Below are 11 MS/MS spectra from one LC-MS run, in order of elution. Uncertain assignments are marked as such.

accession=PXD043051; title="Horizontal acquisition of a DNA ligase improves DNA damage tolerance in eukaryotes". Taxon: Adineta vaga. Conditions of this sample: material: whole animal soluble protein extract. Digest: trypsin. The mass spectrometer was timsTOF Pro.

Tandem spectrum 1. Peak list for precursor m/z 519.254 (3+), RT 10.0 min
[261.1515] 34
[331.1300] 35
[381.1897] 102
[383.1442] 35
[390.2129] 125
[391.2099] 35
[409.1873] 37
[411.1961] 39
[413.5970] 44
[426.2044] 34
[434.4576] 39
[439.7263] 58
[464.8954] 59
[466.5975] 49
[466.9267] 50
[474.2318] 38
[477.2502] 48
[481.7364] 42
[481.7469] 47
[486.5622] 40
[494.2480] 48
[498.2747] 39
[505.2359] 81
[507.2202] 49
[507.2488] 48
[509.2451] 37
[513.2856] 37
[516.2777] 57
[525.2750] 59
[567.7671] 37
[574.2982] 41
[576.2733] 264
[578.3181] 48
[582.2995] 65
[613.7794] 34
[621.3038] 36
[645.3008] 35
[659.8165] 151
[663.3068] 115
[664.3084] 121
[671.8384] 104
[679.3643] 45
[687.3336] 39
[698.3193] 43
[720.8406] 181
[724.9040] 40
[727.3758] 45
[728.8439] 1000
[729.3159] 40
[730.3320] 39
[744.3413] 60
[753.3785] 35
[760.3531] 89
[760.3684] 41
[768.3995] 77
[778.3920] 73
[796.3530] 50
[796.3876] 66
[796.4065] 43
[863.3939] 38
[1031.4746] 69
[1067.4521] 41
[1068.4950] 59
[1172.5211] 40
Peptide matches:
1. VDT[Dehydrated]ARPSSPSADQSR: uncertain, 50%
2. VD[Dehydrated]TARPSSPSADQSR: outside chance, 30%
3. VDTARPSS[Dehydrated]PSADQSR: outside chance, 5%
Peak annotations for the first candidate:
390.2129,y3
481.7364,b10-H2O++
505.2359,y4
525.2750,b5
576.2733,y5
621.3038,y12-NH3++
645.3008,y6-H2O
663.3068,y6
728.8439,y14++
760.3531,y7
768.3995,a8
778.3920,b8-H2O
796.3876,b8
1031.4746,y10

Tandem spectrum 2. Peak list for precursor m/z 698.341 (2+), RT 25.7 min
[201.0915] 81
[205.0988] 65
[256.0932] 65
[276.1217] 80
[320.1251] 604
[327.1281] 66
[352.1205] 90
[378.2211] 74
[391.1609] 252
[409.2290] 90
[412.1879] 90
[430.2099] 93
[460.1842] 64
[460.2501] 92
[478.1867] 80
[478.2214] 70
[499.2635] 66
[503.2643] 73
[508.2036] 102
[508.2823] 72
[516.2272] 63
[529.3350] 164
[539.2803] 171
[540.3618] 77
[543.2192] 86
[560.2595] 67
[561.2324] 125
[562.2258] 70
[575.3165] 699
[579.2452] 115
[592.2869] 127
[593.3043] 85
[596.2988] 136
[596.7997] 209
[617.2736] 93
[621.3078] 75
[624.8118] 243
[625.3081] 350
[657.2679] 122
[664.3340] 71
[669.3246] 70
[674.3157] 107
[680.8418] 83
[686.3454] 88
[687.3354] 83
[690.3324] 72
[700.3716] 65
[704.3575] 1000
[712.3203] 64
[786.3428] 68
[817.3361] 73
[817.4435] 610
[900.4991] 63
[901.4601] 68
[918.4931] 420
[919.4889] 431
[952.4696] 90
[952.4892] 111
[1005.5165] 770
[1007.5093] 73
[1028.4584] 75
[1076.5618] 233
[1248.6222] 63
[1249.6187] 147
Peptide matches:
1. FGDASTLEGENKK: secure, 99%
Termini: one end was not made by the enzyme
Order not fixed by the main ion series: G9-K13
Peak annotations:
205.0988,b2
320.1251,b3
391.1609,b4
409.2290,y7++
460.1842,b5-H2O
478.1867,b5
503.2643,y9++
561.2324,b6-H2O
575.3165,y5
579.2452,b6
596.2988,y11++
624.8118,y12++
625.3081,y12++ iso1
674.3157,b7-H2O
686.3454,y6-H2O
687.3354,y6-NH3
704.3575,y6
817.4435,y7
901.4601,y8-NH3
918.4931,y8
919.4889,y8 iso1
1005.5165,y9
1076.5618,y10
1248.6222,y12

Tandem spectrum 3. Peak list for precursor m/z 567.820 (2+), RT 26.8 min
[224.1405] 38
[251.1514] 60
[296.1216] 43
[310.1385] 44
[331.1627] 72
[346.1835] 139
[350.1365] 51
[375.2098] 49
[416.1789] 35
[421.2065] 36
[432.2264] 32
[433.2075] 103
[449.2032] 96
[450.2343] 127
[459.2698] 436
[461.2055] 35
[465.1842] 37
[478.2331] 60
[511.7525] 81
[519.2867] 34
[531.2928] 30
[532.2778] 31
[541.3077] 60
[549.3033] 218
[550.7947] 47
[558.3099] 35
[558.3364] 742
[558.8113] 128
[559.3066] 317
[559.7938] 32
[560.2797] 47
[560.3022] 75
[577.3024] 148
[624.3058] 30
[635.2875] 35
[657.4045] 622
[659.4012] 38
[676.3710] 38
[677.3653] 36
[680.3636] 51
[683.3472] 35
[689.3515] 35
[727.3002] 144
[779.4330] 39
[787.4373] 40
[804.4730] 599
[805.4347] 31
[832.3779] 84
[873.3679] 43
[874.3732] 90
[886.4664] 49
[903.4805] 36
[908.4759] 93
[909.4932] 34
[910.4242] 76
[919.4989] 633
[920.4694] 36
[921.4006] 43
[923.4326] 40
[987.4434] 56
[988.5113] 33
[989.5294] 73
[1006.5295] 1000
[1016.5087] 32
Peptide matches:
1. KSDFVVLNGR: secure, 99%
Order not fixed by the main ion series: G9-R10
Peak annotations:
331.1627,b3
346.1835,y3
350.1365,internal SDF
449.2032,internal SDFV
450.2343,a4
459.2698,y4
461.2055,b4-NH3
478.2331,b4
541.3077,y5-NH3
549.3033,a5
558.3364,y5
558.8113,p-H2O++
559.3066,p-NH3++
560.2797,b5-NH3
577.3024,b5
657.4045,y6
676.3710,b6
787.4373,y7-NH3
804.4730,y7
886.4664,b8-NH3
903.4805,b8
919.4989,y8
988.5113,y9-H2O
1006.5295,y9

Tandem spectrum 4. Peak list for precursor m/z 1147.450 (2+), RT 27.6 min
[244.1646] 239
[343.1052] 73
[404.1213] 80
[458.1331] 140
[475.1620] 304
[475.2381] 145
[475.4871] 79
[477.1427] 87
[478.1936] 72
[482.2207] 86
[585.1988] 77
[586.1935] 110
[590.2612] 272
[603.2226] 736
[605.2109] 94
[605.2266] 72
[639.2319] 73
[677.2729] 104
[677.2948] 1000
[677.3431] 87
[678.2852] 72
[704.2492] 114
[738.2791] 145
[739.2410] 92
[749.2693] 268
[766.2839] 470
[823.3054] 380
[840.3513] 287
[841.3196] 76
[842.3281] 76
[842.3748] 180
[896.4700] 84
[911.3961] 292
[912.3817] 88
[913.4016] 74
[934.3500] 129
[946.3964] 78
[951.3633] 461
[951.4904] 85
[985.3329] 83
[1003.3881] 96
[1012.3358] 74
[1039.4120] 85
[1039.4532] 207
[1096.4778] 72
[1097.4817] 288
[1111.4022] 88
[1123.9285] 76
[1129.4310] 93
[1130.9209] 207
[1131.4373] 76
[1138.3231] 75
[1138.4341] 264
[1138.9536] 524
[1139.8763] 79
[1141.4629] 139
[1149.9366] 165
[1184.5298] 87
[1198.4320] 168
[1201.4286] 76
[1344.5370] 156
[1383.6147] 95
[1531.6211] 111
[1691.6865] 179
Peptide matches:
1. C[Carbamidomethyl]QDAQYGQC[Carbamidomethyl]SGGAAYSDC[Carbamidomethyl]APK: secure, 99%
Termini: one end was not made by the enzyme
Order not fixed by the main ion series: C1-D3, G12-A13, C18-A19, P20-K21
Peak annotations:
244.1646,y2
404.1213,b3
458.1331,b4-NH3
475.1620,b4
475.2381,y4
478.1936,internal DAQY
586.1935,b5-NH3
590.2612,y5
603.2226,b5
677.2948,y6
766.2839,b6
823.3054,b7
840.3513,y7
911.3961,y8
934.3500,b8-NH3
951.3633,b8
1039.4532,y10
1096.4778,y11
1111.4022,b9
1138.4341,p-H2O++
1138.9536,p-NH3++
1198.4320,b10
1691.6865,y16

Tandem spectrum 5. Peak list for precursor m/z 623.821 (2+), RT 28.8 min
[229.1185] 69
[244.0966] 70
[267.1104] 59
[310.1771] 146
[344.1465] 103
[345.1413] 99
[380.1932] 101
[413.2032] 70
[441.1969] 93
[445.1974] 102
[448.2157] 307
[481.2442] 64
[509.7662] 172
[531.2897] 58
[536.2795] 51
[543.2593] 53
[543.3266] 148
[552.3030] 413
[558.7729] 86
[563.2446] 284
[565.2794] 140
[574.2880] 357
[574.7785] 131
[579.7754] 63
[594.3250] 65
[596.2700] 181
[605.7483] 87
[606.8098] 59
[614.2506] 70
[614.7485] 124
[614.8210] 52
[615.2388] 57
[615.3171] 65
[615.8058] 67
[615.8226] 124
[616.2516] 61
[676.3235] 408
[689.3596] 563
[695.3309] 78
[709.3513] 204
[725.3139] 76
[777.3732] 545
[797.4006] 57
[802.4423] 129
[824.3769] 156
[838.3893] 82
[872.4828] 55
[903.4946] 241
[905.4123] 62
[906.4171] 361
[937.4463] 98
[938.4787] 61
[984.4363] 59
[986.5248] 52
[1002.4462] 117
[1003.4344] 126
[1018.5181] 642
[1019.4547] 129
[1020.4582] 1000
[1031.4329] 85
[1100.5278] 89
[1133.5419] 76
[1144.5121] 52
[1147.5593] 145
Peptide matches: none found

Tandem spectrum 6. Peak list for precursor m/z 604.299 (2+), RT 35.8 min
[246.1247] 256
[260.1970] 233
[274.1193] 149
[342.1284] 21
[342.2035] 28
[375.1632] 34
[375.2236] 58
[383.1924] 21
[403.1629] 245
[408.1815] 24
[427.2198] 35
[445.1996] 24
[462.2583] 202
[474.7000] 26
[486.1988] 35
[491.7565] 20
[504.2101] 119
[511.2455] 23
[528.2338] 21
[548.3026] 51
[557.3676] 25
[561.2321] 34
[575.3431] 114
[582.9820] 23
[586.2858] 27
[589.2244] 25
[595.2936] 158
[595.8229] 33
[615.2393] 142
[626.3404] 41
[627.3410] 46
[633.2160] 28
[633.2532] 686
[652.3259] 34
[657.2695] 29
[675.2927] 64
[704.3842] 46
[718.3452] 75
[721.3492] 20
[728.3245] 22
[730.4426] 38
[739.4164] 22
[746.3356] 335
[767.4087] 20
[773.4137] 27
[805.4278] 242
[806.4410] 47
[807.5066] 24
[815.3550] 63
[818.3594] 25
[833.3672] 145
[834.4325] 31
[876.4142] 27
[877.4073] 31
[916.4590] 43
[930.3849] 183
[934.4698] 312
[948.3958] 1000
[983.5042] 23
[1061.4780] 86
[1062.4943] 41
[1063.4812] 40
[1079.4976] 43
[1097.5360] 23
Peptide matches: unassigned

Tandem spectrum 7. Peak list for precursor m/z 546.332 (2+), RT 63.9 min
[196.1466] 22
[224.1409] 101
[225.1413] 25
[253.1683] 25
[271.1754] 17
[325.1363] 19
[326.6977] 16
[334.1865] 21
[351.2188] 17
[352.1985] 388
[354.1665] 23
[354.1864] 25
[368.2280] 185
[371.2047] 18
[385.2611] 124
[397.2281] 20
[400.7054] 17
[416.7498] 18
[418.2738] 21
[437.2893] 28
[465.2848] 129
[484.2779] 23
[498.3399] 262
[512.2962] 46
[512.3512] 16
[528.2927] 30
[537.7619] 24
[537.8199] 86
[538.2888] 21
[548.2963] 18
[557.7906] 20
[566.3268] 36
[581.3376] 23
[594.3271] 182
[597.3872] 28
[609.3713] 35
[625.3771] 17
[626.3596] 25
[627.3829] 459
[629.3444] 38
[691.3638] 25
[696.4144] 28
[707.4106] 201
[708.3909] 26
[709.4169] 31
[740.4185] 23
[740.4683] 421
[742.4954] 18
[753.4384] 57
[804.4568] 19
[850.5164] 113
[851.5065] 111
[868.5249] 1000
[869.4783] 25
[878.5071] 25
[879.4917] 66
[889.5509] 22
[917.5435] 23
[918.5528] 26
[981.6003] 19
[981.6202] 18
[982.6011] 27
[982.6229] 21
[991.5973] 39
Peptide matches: none found

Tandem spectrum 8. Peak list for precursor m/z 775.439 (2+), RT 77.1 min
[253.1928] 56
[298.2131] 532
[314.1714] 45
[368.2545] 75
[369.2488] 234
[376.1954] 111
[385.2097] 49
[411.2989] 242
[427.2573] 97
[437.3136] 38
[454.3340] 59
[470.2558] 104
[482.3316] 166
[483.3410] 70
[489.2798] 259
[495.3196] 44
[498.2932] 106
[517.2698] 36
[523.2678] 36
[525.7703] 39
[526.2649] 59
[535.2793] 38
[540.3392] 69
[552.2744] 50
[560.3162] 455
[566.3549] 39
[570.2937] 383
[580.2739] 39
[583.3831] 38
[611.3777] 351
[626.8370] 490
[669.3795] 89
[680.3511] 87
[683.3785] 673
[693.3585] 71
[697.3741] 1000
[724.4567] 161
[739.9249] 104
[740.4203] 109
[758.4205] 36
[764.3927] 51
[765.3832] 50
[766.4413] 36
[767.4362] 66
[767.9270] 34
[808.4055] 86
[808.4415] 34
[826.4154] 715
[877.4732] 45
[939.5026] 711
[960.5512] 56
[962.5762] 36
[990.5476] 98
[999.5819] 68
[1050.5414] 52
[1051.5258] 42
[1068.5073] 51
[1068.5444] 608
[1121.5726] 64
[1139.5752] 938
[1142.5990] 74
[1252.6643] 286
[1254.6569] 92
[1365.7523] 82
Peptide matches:
1. IAIALEIFVQYNR: secure, 99%
Termini: one end was not made by the enzyme
Order not fixed by the main ion series: I1-A2, F8-R13
Peak annotations:
298.2131,b3
314.1714,internal ALE
369.2488,b4
427.2573,internal IALE
470.2558,y7++
482.3316,b5
525.7703,y8-H2O++
526.2649,y8-NH3++
583.3831,a6
611.3777,b6
626.8370,y10++
683.3785,y11++
724.4567,b7
766.4413,p-H2O++
826.4154,y6
939.5026,y7
1050.5414,y8-H2O
1051.5258,y8-NH3
1068.5444,y8
1252.6643,y10
1365.7523,y11

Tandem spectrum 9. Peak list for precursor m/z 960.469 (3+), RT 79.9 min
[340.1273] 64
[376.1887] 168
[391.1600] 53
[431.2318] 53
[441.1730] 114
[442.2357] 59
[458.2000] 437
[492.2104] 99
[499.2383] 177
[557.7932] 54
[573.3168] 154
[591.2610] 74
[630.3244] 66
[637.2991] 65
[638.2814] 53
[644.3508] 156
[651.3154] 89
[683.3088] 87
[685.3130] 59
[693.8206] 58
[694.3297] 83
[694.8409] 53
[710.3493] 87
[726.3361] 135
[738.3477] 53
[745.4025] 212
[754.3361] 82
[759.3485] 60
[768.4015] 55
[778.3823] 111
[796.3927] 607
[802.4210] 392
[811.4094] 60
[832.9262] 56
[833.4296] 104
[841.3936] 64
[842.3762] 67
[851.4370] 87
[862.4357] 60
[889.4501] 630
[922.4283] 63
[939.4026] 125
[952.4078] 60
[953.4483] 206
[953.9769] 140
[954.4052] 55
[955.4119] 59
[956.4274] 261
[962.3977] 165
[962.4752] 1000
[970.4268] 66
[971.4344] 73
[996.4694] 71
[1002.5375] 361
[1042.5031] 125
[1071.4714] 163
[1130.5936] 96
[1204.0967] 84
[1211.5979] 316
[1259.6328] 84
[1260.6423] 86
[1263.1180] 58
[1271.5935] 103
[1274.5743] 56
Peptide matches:
1. NQNTPQLC[Carbamidomethyl]PYGLYAEQLSGTAFT[Dehydrated]APR: outside chance, 35%
Peak annotations:
340.1273,b3-NH3
431.2318,internal PYGL
441.1730,b4-NH3
458.2000,b4
492.2104,internal YAEQ
573.3168,y5
630.3244,y12++
644.3508,y6
683.3088,b6
745.4025,y7
759.3485,internal PQLC[Carbamidomethyl]PY
768.4015,a7
778.3823,b7-H2O
796.3927,b7
802.4210,y8
889.4501,y9
939.4026,b8-NH3
953.9769,y18-NH3++
956.4274,b8
962.4752,y18++
1002.5375,y10
1042.5031,y19++
1130.5936,y11
1211.5979,y22++
1259.6328,y12
1260.6423,y12 iso1

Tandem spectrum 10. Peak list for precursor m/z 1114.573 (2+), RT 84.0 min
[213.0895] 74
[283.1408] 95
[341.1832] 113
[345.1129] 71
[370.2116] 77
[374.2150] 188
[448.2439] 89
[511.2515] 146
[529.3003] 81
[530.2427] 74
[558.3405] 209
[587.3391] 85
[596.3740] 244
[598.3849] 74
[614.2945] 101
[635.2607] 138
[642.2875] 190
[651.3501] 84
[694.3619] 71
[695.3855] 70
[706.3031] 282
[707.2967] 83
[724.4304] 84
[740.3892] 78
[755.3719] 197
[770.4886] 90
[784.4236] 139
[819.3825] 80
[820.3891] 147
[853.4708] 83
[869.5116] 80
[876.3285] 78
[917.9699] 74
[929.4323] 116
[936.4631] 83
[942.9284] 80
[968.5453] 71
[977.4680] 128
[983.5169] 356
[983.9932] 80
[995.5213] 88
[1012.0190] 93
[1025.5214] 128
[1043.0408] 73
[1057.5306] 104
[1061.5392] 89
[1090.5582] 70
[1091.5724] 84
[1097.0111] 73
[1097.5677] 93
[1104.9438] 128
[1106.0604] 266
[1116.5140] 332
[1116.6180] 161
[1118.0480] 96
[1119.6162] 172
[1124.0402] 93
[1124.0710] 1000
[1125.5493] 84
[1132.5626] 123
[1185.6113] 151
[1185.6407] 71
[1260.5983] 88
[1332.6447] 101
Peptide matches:
1. LPNADMLSSINGDEVIALGAAR via the M+1 peak: probable, 85%
Order not fixed by the main ion series: P2-D5, N11-E14, V15-I16, A17-L18, G19-R22
Peak annotations:
374.2150,y4
511.2515,b5
558.3405,y6
614.2945,a6
642.2875,b6
755.3719,b7
770.4886,y8
784.4236,y16-H2O++
929.4323,b9
1057.5306,y21++
1185.6113,y12

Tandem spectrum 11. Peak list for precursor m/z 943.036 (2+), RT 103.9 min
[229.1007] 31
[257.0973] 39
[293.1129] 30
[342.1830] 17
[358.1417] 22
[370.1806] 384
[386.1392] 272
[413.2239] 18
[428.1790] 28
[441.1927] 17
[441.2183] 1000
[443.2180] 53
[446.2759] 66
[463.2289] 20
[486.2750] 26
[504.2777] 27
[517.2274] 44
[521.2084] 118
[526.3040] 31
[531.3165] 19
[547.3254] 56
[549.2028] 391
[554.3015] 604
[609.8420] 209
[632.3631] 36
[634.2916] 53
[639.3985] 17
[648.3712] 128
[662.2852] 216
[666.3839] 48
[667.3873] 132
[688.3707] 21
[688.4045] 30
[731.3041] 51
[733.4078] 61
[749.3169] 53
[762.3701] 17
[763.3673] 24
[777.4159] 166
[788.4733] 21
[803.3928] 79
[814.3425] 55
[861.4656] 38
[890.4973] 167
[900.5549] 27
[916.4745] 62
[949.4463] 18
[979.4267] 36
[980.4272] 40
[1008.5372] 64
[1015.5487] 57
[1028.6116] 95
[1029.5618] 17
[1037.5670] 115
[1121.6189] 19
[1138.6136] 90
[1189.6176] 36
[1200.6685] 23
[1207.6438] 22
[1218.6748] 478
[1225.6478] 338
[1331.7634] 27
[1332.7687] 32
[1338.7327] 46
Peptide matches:
1. C[Pyro-carbamidomethyl]LLALIPLFQTTDLVGK: favoured, 75%
Peak annotations:
229.1007,a2
257.0973,b2
342.1830,a3
370.1806,b3
413.2239,a4
441.2183,b4
486.2750,internal PLFQ
526.3040,a5
531.3165,y5
554.3015,b5
609.8420,y11++
632.3631,y6
666.3839,y12++
667.3873,b6
688.3707,internal PLFQTT
733.4078,y7
861.4656,y8
1008.5372,y9
1121.6189,y10
1200.6685,y11-H2O
1218.6748,y11
1331.7634,y12
1332.7687,y12 iso1